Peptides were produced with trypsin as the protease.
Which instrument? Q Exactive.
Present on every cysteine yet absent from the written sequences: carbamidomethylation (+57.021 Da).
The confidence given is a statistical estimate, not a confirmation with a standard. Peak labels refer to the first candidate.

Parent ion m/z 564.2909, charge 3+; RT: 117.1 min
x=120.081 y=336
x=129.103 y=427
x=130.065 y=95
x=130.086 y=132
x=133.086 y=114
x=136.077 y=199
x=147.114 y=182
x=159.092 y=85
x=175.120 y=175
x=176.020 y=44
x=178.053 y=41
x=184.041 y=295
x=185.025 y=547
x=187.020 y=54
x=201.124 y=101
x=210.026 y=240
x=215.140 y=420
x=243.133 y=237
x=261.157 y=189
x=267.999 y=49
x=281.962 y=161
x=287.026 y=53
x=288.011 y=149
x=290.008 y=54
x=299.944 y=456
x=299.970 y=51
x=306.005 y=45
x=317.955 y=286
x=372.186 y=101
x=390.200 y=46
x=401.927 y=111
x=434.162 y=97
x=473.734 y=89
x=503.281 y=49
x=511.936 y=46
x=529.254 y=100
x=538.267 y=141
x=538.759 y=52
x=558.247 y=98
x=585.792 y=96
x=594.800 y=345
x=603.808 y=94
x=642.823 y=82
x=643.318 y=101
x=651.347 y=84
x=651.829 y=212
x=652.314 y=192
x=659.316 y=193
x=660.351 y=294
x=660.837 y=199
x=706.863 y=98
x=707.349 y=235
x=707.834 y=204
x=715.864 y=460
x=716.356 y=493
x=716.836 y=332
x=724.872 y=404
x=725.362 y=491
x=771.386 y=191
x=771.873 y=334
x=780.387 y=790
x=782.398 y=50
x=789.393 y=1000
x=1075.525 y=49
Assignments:
ion	m/z
y1 +K	147.11
y2 +N	261.16
y3 +E	390.20
y4 +I	503.28
y10++	603.81
y11++ +L	660.35
y12++ +E	724.87
y13++ +E	789.39
b2 +IE	243.13
y1-H2O	129.10
y1-NH3	130.09
y3-H2O	372.19
y10-H2O++	594.80
y11-H2O++	651.35
y12-H2O++	715.86
y12-NH3++	716.36
y13-H2O++	780.39
a2	215.14
Proposed peptide: IEELNPLLLDIENK + a calcium ion in place of two protons (+37.947 Da) (site open) (high)